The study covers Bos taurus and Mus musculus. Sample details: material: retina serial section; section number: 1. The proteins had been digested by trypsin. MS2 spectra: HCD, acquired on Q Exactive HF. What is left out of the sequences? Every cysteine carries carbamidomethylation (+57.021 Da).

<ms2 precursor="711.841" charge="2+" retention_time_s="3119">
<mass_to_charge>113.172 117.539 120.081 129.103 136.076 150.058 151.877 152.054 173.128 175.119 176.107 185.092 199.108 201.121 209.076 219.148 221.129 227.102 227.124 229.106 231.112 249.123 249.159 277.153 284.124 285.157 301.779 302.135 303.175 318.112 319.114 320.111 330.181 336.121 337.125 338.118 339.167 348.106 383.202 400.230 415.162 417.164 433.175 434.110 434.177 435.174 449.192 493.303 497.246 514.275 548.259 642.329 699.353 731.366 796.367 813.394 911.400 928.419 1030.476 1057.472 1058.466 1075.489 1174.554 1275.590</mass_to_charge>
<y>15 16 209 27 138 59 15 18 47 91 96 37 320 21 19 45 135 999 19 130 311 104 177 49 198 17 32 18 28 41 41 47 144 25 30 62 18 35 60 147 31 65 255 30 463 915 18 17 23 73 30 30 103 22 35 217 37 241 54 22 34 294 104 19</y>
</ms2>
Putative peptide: FTVFDNGQNPQR, probability 99%
Modifications: none
Matched intensity: 34%
Source protein: Tubby-related protein 1 (Tulp1, Q9Z273)
Protein positions: 380-391
Organism: Mus musculus
Measured neutral mass: 1421.667 Da
Residues whose order the peaks leave open: none
Identified fragments: imm F at 120.081, y(1)+ at 175.119, a(2)+ at 221.129, b(2)-H2O+ at 231.112, b(2)+ at 249.123, y(2)+ at 303.175, b(3)-H2O+ at 330.181, y(3)-NH3+ at 383.202, y(3)+ at 400.230, y(4)-NH3+ at 497.246, y(4)+ at 514.275, y(5)+ at 642.329, y(6)+ at 699.353, y(7)-NH3+ at 796.367, y(7)+ at 813.394, y(8)-NH3+ at 911.400, y(8)+ at 928.419, y(9)-H2O+ at 1057.472, y(9)-NH3+ at 1058.466, y(9)+ at 1075.489, y(10)+ at 1174.554, y(11)+ at 1275.590